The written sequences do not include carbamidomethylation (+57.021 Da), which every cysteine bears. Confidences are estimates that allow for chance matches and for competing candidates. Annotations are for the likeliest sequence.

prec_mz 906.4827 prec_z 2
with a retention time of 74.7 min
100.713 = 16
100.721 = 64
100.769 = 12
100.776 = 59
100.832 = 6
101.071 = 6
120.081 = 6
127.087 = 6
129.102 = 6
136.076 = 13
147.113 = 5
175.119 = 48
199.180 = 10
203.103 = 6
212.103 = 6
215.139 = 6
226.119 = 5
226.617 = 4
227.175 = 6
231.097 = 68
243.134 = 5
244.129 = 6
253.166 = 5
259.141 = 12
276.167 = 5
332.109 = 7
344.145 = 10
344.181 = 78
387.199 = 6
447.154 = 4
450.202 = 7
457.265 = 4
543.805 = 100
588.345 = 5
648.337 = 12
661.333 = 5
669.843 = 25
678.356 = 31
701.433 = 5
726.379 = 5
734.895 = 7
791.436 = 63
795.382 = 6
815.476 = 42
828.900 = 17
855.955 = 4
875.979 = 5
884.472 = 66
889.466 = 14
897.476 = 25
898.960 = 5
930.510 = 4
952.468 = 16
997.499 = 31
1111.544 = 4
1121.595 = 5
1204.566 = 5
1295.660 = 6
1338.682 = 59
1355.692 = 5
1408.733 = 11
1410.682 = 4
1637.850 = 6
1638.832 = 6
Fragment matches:
| m/z | ion |
|---|---|
| 101.071 | imm Q |
| 175.119 | y1 |
| 199.180 | internal-LL-CO |
| 203.103 | a2 |
| 215.139 | internal-EL-CO |
| 227.175 | internal-LL |
| 231.097 | b2 |
| 243.134 | internal-EL |
| 259.141 | y2-NH3 |
| 276.167 | y2 |
| 344.181 | b3 |
| 387.199 | y3-NH3 |
| 457.265 | b4 |
| 543.805 | y9++ |
| 588.345 | y5 |
| 648.337 | b12++ |
| 669.843 | y12-NH3++ |
| 678.356 | y12++ |
| 701.433 | y6 |
| 726.379 | b7 |
| 734.895 | y13++ |
| 791.436 | y14++ |
| 815.476 | y7 |
| 855.955 | y15++ |
| 897.476 | precursor-H2O++ |
| 930.510 | y8 |
| 997.499 | b9 |
| 1111.544 | b10 |
| 1295.660 | b12 |
| 1338.682 | y12-NH3 |
| 1355.692 | y12 |
| 1408.733 | b13 |
| 1637.850 | b15 |
Top hit: TELLPGDRDNLAIQTR
Confidence in the match: 99%
PTMs: none | Explained intensity: 64% | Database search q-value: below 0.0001 | Protein match: Insulin-like growth factor-binding protein 7 (IGFBP7, Q16270) | Species: Homo sapiens | Precursor neutral mass: 1810.951 Da

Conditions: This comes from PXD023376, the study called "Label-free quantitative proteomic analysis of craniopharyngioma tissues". Sample: Homo sapiens. Sample conditions: material: tumor tissue; clinical group: papillary craniopharyngioma. Protein cleavage by trypsin. Fragmentation by HCD; spectra measured on Q Exactive Plus.